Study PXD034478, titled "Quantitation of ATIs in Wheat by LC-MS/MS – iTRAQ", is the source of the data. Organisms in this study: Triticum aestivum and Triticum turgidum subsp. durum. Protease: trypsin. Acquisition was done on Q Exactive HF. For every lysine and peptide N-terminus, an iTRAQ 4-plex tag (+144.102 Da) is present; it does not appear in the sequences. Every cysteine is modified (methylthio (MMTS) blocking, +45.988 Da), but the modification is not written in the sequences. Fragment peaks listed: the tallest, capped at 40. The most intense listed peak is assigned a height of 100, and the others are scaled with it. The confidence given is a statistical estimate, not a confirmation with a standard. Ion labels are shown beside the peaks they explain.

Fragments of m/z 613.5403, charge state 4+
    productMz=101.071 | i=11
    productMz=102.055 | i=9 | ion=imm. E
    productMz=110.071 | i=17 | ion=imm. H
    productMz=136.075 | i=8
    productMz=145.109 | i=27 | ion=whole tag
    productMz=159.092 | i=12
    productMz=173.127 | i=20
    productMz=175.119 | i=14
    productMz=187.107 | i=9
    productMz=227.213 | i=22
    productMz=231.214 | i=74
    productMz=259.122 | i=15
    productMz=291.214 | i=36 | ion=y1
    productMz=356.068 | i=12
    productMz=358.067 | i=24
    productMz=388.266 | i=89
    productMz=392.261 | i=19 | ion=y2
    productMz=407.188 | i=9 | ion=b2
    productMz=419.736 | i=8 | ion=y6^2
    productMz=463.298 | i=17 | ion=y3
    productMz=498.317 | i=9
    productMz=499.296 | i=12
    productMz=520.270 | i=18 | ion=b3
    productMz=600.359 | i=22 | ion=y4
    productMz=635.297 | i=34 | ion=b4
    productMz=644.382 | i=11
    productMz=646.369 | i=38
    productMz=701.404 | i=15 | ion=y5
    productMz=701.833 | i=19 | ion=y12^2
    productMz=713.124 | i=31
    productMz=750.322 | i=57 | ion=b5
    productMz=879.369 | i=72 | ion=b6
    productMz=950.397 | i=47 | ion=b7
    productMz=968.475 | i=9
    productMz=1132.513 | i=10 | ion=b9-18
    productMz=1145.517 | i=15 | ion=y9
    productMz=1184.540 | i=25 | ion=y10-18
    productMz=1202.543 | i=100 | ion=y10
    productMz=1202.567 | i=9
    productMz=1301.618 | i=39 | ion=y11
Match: CLLDDEAVTVGGTCHTHATK
Conf.: 99%
Other candidates: nothing close
PTMs: only the fixed ones | Formula: C95[13C]6H167N27[15N]2O33S4 | Matched intensity: 59% | Cleavages seen: 16 of 19 | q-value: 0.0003 | Precursor neutral mass: 2450.132 Da